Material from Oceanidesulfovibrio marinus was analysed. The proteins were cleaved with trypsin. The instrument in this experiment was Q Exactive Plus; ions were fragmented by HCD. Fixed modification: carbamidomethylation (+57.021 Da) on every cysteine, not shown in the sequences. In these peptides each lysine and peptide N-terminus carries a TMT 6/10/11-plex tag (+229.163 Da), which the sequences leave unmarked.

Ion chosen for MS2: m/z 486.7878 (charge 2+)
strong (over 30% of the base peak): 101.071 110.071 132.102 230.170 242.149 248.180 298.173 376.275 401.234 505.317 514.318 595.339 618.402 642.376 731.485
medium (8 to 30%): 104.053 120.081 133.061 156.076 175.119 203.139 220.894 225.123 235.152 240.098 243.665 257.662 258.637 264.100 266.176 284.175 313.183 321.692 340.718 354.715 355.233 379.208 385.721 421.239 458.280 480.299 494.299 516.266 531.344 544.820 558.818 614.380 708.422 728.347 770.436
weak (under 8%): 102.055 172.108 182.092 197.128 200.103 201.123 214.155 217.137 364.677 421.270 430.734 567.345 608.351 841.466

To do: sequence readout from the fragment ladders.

The precursor m/z of 486.7878 at charge 2+ translates to a neutral mass of 971.561 Da.

b ions read from the N-terminal end; the starting point is a proton (1.007):
b2 401.234: +400.227 = maybe G + N, after taking off the terminal +229.16; order not shown
b3 514.318: +113.084 = L/I
b4 642.376: +128.058 = Q
b5 770.436: +128.060 = Q
b6 841.466: +71.030 = A
The gap from the last b ion to the whole peptide (MH+, less water) is 113.09, which corresponds to L/I

What the steps support is {400.227}LQQAL; they leave the rest open. Leu and Ile weigh the same, so both are written L.

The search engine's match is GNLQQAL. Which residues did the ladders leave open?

- (tmt)-GN: calculated 400.227, observed 400.227
Total: 971.560 Da calculated, 971.561 Da from the precursor.

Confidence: 0.95
Annotated peaks: Q immonium (101.071); y1 (132.102); y2 (203.139); tag ion (230.170); b2 (401.234); b3 (514.318); a4 (614.380); b4 (642.376); b5 (770.436); b6 (841.466)